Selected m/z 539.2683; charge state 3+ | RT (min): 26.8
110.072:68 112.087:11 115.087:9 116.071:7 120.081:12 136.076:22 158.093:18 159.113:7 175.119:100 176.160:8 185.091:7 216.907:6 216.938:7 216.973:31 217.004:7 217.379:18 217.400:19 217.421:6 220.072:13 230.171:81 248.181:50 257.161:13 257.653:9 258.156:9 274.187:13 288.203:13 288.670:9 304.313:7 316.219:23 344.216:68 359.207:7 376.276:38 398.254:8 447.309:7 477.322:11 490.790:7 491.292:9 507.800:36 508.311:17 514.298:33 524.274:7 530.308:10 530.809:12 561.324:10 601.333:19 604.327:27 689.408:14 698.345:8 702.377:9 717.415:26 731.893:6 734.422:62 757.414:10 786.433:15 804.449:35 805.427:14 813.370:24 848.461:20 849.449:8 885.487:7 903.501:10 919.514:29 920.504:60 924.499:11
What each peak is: y1 175.12, y2 288.20, y4 514.30, y4^2+ 257.65, y5 601.33, y6 702.38, b2 524.27, b4 698.35, b5 813.37, y1-NH3 158.09, Imm-R-NH3 112.09, Imm-Y 136.08, tag ion 230.17
Suggested sequence: (tmt)-YMSSDTTSPELR 0.99
Molecular formula: C65[13C]4H111N16[15N]O25S
Monoisotopic mass: 1614.7762 Da
Intensity explained: 27%
Backbone bonds with an ion: 8 of 11
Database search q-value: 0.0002
Measured neutral mass: 1614.783 Da
Residues whose order the peaks leave open: Y1-M2, P9-E10

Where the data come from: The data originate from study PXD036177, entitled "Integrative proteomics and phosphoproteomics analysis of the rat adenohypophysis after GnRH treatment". The specimen is from Rattus norvegicus. Experimental condition: material: adenohypophysis; multiplexed conditions: negative control and GnRH (gonadorelin) treated. Enzyme used for proteolysis: trypsin. Fragmentation by HCD; spectra measured on Q Exactive HF.